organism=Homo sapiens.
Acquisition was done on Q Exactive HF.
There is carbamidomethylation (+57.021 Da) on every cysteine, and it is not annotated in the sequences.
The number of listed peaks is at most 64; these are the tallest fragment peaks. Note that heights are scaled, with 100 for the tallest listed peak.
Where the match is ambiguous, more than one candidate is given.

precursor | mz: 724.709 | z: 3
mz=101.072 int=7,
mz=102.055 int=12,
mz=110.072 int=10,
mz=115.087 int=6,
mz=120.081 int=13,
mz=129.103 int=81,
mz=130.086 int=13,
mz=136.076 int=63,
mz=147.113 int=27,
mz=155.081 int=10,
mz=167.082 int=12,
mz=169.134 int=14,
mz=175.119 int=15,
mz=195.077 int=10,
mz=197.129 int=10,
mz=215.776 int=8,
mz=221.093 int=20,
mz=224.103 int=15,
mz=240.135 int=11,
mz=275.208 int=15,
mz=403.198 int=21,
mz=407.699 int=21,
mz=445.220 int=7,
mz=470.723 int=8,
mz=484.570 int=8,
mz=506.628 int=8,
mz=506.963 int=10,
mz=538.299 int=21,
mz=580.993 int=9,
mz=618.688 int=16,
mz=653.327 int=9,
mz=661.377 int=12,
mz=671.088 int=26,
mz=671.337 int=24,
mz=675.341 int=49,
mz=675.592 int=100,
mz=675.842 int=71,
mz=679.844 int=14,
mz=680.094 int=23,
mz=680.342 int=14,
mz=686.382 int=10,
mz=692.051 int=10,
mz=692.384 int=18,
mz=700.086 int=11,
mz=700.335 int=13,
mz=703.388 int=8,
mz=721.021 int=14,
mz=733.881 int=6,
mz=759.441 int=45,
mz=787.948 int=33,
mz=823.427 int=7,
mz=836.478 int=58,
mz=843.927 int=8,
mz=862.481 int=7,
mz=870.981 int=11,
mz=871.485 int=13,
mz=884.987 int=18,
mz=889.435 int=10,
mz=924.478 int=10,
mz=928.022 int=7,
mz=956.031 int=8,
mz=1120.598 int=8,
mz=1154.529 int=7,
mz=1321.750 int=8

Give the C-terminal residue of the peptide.
K (lysine).

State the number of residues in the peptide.
Residues: 19.

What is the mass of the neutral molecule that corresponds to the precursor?
2171.105 Da, i.e. (m/z − 1.00728) × 3.

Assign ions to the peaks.
y1+ = 147.113, y2+ = 275.208, y11+ = 1321.750, y11++ = 661.377, y13++ = 759.441, y14++ = 787.948, y15++ = 836.478, b2+ = 221.093, y1-H2O+ = 129.103, y1-NH3+ = 130.086, y16-H3PO4++ = 870.981, y18-H3PO4++ = 956.031, b4-H3PO4+ = 403.198, b16-H3PO4++ = 843.927, parent-H3PO4+++ = 692.051, immonium E = 102.055, immonium Y = 136.076, parent-H3PO4+++ isotope = 692.384, y16-H3PO4++ isotope = 871.485

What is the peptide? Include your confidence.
{"YGLS(ph)PGPVTESTRPVYLKK": "99%"}

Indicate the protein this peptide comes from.
Inner nuclear membrane protein Man1 (LEMD3, Q9Y2U8), residues 24 to 42.

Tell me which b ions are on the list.
b2.

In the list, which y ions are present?
y1, y2, y11, y13, y14 and y15.

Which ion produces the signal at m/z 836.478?
The ion y15++ gives the peak at m/z 836.478; it corresponds to the last 15 residues (PGPVTESTRPVYLKK), charge 2+.